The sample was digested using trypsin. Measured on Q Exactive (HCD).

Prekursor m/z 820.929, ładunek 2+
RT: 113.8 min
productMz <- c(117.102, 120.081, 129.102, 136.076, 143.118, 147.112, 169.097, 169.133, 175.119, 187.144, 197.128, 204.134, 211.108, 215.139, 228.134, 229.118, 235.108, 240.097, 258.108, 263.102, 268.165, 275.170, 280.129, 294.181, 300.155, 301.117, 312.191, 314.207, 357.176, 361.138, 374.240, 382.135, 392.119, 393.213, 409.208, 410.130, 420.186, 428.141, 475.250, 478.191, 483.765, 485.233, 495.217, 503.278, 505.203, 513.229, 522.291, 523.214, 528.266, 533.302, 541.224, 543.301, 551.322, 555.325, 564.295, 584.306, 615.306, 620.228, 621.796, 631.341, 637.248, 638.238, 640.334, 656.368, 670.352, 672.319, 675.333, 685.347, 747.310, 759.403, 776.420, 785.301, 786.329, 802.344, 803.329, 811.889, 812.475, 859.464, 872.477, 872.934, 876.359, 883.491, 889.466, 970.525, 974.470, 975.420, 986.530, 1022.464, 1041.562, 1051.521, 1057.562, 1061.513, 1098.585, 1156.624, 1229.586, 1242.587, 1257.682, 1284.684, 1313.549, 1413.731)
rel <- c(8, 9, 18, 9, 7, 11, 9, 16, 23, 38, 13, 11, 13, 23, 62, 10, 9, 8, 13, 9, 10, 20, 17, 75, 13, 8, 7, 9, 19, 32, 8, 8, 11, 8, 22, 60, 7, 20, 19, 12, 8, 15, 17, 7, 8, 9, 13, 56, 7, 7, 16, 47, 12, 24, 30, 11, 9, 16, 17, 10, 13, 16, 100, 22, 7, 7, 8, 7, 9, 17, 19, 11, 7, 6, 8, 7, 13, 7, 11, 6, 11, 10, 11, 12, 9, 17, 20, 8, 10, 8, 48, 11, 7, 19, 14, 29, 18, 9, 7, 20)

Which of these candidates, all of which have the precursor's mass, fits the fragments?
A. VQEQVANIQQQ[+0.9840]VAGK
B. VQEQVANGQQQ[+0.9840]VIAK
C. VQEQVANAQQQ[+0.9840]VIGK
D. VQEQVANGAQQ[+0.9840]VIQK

A, namely VQEQVANIQQQ[+0.9840]VAGK. Count the b and y ions that match: 17 for A, 11 for B, 12 for C and 12 for D.

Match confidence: 0.85
Alternative assignments: VQEQVANIQQ[+0.9840]QVAGK 0.15
Annotation for the leading candidate: 147.112 is y1 +K; 204.134 is y2 +G; 275.170 is y3 +A; 374.240 is y4 +V; 503.278 is y5 +Q[+0.9840]; 631.341 is y6 +Q; 759.403 is y7 +Q; 872.477 is y8 +I; 986.530 is y9 +N; 1057.562 is y10 +A; 1156.624 is y11 +V; 1284.684 is y12 +Q; 1413.731 is y13 +E; 228.134 is b2 +VQ; 357.176 is b3 +E; 485.233 is b4 +Q; 584.306 is b5 +V; 129.102 is y1-H2O; 211.108 is b2-NH3; 300.155 is int(Q[+0.9840]VA)